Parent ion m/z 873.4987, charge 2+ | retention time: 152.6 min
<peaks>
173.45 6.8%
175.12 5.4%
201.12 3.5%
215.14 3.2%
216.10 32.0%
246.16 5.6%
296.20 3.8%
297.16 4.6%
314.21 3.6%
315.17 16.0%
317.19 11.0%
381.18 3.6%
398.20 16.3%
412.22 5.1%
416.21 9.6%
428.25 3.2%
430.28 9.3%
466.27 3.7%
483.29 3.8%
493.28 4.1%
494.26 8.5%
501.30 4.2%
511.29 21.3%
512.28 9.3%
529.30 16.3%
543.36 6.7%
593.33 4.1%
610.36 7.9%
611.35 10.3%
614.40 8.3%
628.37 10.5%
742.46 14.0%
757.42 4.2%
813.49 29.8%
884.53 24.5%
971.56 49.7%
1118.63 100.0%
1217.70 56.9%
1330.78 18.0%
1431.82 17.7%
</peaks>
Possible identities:
1. TNVTLVFSAAQALLAAR	confident, 99%
Modifications: none
Protein match: Probable transaldolase (tal, C0DBD3)
Species: [Clostridium] asparagiforme
Residues whose order the peaks leave open: T1-N2
What each peak is:
1118.63  y11
1217.70  y12
971.56  y10
216.10  b2
813.49  y8
884.53  y9
511.29  b5-18
1330.78  y13
1431.82  y14
398.20  b4-18
529.30  b5
315.17  b3
742.46  y7
317.19  y3
628.37  b6
416.21  b4
430.28  y4
614.40  y6
610.36  b6-18
543.36  y5
246.16  y2
175.12  y1
297.16  b3-18
501.30  a5
757.42  b7-18
296.20  internal VTL-18
314.21  internal VTL
201.12  internal VT
215.14  internal TL
428.25  internal NVTL

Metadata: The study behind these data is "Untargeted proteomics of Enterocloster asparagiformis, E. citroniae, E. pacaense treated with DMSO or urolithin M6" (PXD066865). Enzyme: trypsin. The mass spectrometer was Orbitrap Fusion.